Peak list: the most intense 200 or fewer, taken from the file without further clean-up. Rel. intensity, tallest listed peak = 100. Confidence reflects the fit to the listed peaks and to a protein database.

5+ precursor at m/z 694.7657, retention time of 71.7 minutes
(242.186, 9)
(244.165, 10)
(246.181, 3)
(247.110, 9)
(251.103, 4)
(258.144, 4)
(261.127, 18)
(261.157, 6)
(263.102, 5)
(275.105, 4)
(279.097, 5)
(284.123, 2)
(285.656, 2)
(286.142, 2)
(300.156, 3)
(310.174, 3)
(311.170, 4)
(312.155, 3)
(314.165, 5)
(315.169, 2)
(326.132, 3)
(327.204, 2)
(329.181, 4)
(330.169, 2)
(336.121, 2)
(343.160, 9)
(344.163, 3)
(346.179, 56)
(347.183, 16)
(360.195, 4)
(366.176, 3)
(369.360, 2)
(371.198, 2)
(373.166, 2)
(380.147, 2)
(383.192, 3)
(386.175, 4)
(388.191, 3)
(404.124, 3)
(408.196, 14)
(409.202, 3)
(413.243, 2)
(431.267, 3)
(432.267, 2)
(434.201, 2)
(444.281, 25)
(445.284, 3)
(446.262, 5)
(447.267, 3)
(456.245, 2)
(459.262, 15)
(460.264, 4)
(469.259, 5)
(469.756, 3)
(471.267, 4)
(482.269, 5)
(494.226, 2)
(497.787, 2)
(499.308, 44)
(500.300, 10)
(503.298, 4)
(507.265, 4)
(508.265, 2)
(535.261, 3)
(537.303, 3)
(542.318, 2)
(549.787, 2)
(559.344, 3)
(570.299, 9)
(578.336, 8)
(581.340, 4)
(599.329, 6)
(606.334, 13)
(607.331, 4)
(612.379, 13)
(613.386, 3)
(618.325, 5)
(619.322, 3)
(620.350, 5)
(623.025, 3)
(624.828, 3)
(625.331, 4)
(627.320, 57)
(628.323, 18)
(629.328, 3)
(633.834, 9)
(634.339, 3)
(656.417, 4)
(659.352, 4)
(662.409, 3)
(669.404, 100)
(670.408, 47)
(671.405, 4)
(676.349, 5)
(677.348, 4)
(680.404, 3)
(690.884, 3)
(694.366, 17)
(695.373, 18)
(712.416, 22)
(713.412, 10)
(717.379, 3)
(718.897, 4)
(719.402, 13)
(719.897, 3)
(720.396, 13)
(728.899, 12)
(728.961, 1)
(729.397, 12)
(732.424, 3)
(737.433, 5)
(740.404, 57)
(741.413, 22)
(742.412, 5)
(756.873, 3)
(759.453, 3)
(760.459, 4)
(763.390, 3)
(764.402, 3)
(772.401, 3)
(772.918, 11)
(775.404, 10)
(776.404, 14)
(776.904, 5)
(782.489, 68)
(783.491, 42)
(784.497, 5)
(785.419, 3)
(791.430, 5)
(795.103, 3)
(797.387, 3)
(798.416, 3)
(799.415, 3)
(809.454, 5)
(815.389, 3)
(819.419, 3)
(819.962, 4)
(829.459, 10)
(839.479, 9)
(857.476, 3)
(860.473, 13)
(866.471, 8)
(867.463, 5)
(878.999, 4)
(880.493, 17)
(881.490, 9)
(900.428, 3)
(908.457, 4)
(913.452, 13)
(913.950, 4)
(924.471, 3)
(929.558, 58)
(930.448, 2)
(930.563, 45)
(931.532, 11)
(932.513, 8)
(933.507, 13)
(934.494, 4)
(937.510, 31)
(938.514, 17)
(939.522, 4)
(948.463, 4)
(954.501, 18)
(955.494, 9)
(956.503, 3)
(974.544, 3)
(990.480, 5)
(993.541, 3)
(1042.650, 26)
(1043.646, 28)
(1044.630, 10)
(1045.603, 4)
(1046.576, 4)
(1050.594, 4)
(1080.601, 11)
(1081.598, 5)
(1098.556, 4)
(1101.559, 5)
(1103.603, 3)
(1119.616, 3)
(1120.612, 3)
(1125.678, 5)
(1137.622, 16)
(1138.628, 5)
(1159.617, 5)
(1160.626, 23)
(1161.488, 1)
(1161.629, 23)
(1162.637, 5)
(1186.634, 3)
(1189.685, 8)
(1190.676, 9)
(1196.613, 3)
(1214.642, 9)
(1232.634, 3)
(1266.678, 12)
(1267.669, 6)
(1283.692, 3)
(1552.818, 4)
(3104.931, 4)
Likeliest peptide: RDNIAGLVDFLKNPTTYDGLESIAEVH(cam)PSIK - 70%
Neutral mass: 3468.792 Da
Ion assignments:
m/z 444.281: y4
m/z 737.433: y6 +VH(cam)
m/z 866.471: y7 +E
m/z 937.510: y8 +A
m/z 469.259: y8^2
m/z 1050.594: y9 +I
m/z 1137.622: y10 +S
m/z 1266.678: y11 +E
m/z 633.834: y11^2
m/z 718.897: y13^2 +GL
m/z 776.404: y14^2 +D
m/z 908.457: y16^2 +TY
m/z 386.175: b3 +RDN
m/z 570.299: b5 +IA
m/z 285.656: b5^2
m/z 627.320: b6 +G
m/z 314.165: b6^2
m/z 740.404: b7 +L
m/z 839.479: b8 +V
m/z 954.501: b9 +D
m/z 1101.559: b10 +F
m/z 1214.642: b11 +L
m/z 728.899: b13^2 +KN
m/z 242.186: y2-H2O
m/z 620.350: y5-H2O
m/z 311.170: y5-NH3^2
m/z 720.396: y6-NH3
m/z 1119.616: y10-H2O
m/z 1120.612: y10-NH3
m/z 624.828: y11-H2O^2
m/z 625.331: y11-NH3^2
m/z 599.329: a6
m/z 286.142: internal DGL
m/z 300.156: internal PTT
m/z 336.121: internal YDG
m/z 343.160: internal DNI
m/z 380.147: internal TYD
m/z 413.243: internal IAEV
m/z 503.298: internal FLKN
m/z 344.163: internal DNI M+1
m/z 445.284: y4 M+1
m/z 469.756: y8^2 M+1
m/z 628.323: b6 M+1
m/z 629.328: b6 M+2
m/z 634.339: y11^2 M+1
m/z 729.397: b13^2 M+1
m/z 741.413: b7 M+1
m/z 742.412: b7 M+2
m/z 776.904: y14^2 M+1
m/z 938.514: y8 M+1
m/z 939.522: y8 M+2
m/z 1138.628: y10 M+1

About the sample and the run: Sample origin: Phaeodactylum tricornutum. Conditions of this sample: material: cells. Proteins were proteolysed with trypsin. Instrument: Q Exactive Plus.